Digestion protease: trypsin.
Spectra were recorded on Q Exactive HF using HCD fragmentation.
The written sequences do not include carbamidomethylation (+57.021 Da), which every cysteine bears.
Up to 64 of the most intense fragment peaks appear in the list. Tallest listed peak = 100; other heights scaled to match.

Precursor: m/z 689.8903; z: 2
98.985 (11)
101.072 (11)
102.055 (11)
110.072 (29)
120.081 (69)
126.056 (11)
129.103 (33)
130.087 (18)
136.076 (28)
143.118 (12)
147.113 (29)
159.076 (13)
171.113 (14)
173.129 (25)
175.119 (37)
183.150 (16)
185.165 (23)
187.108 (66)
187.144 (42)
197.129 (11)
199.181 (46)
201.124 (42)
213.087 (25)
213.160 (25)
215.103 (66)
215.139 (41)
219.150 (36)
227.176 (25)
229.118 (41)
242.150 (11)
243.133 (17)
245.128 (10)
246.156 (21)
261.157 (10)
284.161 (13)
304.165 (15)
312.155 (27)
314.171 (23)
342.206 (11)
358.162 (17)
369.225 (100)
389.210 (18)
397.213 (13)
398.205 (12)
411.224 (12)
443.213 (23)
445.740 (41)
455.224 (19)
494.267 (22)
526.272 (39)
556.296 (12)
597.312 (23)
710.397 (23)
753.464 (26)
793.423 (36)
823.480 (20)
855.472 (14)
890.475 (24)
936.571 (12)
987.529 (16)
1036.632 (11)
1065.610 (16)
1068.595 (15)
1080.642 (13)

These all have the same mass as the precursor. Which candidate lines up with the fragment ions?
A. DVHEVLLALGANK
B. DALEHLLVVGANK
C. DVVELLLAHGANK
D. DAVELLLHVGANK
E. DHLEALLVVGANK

C fits best.

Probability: 99%
Explained peaks: b2 = 215.103, a2 = 187.108, y5 = 526.272, y1-H2O = 129.103, y1 = 147.113, immonium H = 110.072, y7 = 710.397, y6 = 597.312, b4 = 443.213, b3 = 314.171, y8 = 823.480, y1-NH3 = 130.087, y4 = 389.210, y10 = 1065.610, y9 = 936.571, b5 = 556.296, internal VEL = 342.206, immonium E = 102.055, y2 = 261.157